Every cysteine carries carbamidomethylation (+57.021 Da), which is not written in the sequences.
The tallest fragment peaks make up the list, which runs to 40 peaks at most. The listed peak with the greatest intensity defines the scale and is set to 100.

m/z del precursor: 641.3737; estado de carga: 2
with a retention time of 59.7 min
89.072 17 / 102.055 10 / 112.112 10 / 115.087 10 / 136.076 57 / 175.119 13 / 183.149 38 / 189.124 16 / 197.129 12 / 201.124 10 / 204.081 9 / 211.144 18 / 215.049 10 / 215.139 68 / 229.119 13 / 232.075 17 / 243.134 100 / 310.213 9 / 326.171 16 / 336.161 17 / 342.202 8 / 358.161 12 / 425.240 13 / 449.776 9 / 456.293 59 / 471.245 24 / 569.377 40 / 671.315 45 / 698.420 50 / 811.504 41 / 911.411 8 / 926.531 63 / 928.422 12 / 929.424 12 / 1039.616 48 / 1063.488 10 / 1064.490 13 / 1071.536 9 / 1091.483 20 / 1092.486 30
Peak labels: {"102.055": "E immonium", "175.119": "y1", "183.149": "int IP-CO", "201.124": "int ID-CO", "211.144": "int IP", "215.139": "a2", "229.119": "int ID", "243.134": "b2", "342.202": "int IDL", "358.161": "int EID", "456.293": "y4", "471.245": "b4", "569.377": "y5", "698.420": "y6", "811.504": "y7", "926.531": "y8", "1039.616": "y9"}
Possible peptides: {"LEIDLEIPLAR": "99%"}
Calculated mass: 1280.7340 Da | Explained intensity: 62% | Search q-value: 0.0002 | Observed mass: 1280.733 Da

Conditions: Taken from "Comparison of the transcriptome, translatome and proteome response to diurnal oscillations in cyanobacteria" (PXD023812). The sample was prepared from Synechocystis sp. PCC 6803 substr. GT-I. Recorded for this sample: strain: PCC 6803 substrain GT-I; material: cells; medium: BG-11; setting: turbidostat photobioreactor, artificial day-night light regime, 7% CO2. Digestion of the proteins employed trypsin. Measured on Q Exactive HF (HCD).